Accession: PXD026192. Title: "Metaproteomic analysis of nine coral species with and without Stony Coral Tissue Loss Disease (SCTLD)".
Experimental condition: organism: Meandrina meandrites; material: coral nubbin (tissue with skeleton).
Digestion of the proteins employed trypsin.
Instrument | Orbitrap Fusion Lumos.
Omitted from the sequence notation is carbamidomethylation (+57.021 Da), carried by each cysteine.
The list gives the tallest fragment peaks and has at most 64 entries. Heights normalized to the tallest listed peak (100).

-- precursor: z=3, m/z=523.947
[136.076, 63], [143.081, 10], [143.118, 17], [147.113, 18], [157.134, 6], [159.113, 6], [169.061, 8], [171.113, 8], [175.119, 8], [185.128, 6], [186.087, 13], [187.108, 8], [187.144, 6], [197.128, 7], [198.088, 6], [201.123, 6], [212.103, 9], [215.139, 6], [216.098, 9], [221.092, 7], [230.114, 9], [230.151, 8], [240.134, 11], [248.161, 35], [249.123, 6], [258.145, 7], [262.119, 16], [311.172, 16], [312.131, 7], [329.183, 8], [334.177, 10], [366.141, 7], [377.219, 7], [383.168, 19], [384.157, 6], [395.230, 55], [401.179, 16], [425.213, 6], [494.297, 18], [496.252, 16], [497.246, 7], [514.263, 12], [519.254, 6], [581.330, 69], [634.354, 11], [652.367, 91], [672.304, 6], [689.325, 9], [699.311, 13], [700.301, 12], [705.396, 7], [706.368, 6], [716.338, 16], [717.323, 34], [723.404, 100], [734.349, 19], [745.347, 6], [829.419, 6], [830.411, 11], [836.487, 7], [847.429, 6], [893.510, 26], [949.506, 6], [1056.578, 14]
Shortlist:
#1 ANNTIYGLAASVFTK, 0.99
PTMs: none | Backbone bonds with an ion: 12 of 14 | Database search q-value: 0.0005
Ions assigned: 136.076 [imm. Y]; 143.081 [internal AA]; 143.118 [internal GL-CO]; 147.113 [y1+]; 157.134 [internal LA-CO]; 159.113 [internal SV-CO]; 169.061 [b2-NH3+]; 171.113 [internal GL]; 185.128 [internal LA]; 186.087 [b2+]; 187.108 [internal SV]; 187.144 [internal TI-CO]; 197.128 [internal TI-H2O]; 198.088 [internal NT-H2O]; 212.103 [internal AAS-H2O]; 215.139 [internal TI]; 216.098 [internal NT]; 221.092 [internal YG]; 230.114 [internal AAS]; 230.151 [y2-H2O+]; 240.134 [internal ASV-H2O]; 248.161 [y2+]; 249.123 [internal FT]; 258.145 [internal ASV]; 311.172 [internal NTI-H2O]; 329.183 [internal NTI]; 334.177 [internal IYG]; 377.219 [y3-H2O+]; 383.168 [b4-H2O+]; 395.230 [y3+]; 401.179 [b4+]; 494.297 [y4+]; 496.252 [b5-H2O+]; 514.263 [b5+]; 581.330 [y5+]; 634.354 [y6-H2O+]; 652.367 [y6+]; 705.396 [y7-H2O+]; 716.338 [b7-H2O+]; 717.323 [b7-NH3+]; 723.404 [y7+]; 734.349 [b7+]; 829.419 [b8-H2O+]; 830.411 [b8-NH3+]; 836.487 [y8+]; 847.429 [b8+]; 893.510 [y9+]; 1056.578 [y10+]